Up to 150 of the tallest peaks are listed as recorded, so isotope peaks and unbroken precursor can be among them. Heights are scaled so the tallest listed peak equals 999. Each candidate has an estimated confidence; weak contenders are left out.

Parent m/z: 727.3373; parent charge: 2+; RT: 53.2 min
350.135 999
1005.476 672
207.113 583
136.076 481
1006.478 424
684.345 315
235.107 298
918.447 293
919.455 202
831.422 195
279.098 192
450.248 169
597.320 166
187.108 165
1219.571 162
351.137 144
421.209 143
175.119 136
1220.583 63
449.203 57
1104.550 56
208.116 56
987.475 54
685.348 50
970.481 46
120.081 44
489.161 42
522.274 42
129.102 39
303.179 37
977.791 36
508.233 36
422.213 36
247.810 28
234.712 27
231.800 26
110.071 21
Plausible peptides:
#1 AYDVSSFSFFQR: very likely
Chemical formula: C68H92N16O20 | Explained intensity: 95% | Species: Homo sapiens
Ion assignments:
350.135: b3
1005.476: y8
207.113: a2
136.076: immonium Y
1006.478: y8 M+1
684.345: y5
235.107: b2
918.447: y7
919.455: y7 M+1
831.422: y6
279.098: int. YD
450.248: y3
597.320: y4
187.108: int. VS
1219.571: y10
351.137: b3 M+1
421.209: a4
175.119: y1
1220.583: y10 M+1
449.203: b4
1104.550: y9
208.116: a2 M+1
987.475: y8-H2O
685.348: y5 M+1
120.081: immonium F
303.179: y2
422.213: a4 M+1

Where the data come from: Sample origin: Homo sapiens. Fragmentation used: HCD.